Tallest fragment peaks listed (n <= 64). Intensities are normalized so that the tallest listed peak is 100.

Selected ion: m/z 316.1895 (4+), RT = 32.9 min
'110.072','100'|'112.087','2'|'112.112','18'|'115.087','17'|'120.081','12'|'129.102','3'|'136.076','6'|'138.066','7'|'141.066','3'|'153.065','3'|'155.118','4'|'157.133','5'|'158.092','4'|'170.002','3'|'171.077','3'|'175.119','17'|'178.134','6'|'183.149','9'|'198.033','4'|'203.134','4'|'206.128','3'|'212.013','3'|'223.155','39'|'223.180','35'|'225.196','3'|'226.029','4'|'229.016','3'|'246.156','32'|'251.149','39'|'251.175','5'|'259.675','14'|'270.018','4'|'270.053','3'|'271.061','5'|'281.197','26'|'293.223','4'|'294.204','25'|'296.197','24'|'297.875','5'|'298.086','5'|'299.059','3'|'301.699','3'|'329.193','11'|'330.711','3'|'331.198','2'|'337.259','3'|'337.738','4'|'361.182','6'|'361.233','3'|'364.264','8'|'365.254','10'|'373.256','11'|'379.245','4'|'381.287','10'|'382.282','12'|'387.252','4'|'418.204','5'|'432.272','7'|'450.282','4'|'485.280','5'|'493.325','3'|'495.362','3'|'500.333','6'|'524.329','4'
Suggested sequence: HLKPIALAGDAR - almost certain
Mods: none
Share of listed intensity explained: 40%
Backbone bonds with an ion: 8 of 11
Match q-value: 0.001
Precursor neutral mass: 1260.729 Da
Marked peaks: 110.072 (H immonium), 251.149 (b2), 223.155 (a2), 246.156 (y2), 175.119 (y1), 361.182 (y3), 418.204 (y4), 158.092 (y1-NH3), 387.252 (b7++), 379.245 (b3), 361.233 (b3-H2O), 330.711 (b6++), 112.087 (R-NH3 immonium)

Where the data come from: Protease for the digest: trypsin. The spectra come from Q Exactive HF, and fragmentation was by HCD.